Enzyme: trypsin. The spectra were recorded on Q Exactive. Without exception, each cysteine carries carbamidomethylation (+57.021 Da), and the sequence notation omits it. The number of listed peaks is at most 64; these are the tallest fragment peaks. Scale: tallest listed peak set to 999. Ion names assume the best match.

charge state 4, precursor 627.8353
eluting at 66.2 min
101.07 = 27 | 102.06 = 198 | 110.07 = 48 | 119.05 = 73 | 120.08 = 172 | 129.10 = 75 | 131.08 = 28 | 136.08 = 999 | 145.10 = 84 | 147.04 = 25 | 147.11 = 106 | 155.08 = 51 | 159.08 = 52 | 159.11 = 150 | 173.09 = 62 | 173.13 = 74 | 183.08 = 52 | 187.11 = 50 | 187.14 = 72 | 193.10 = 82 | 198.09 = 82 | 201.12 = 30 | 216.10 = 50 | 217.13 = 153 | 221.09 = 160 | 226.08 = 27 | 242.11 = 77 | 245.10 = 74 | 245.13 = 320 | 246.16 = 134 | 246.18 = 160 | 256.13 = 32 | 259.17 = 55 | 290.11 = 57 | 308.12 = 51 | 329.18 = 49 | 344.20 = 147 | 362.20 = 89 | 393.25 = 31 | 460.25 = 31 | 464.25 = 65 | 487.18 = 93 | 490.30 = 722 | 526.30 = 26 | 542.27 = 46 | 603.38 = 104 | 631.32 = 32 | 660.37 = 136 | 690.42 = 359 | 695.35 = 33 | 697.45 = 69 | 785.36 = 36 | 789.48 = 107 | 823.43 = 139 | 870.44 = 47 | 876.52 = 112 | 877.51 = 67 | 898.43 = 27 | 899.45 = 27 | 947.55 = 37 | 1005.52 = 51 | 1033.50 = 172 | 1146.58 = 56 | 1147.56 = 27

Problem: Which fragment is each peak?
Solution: 136.08 immonium Y; 490.30 y4; 690.42 y6; 245.13 int PF; 102.06 immonium E; 120.08 immonium F; 1033.50 b10; 246.18 y2; 221.09 b2; 217.13 int PF-CO; 159.11 int SV-CO; 344.20 int PFV; 876.52 y8; 789.48 y7; 147.11 y1; 603.38 y5; 145.10 int AT-CO; 198.09 int GSA-H2O; 193.10 a2; 129.10 y1-H2O; 173.13 int IS-CO; 173.09 int AT; 290.11 b3-H2O; 1146.58 b11; 159.08 int SA; 1005.52 a10; 308.12 b3; 155.08 int AT-H2O; 216.10 int GSA; 187.11 int SV; 329.18 int GSAL; 110.07 immonium H; 947.55 y9; 695.35 b13++; 393.25 y3; 201.12 int IS; 131.08 int SA-CO

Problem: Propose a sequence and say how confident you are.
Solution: YGSALISHGFLNEATASVSLPFVK
Assignment confidence: 99%
Also possible: none

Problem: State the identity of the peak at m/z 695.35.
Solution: It is b13++ at m/z 695.35: the first 13 residues (YGSALISHGFLNE), charge 2+.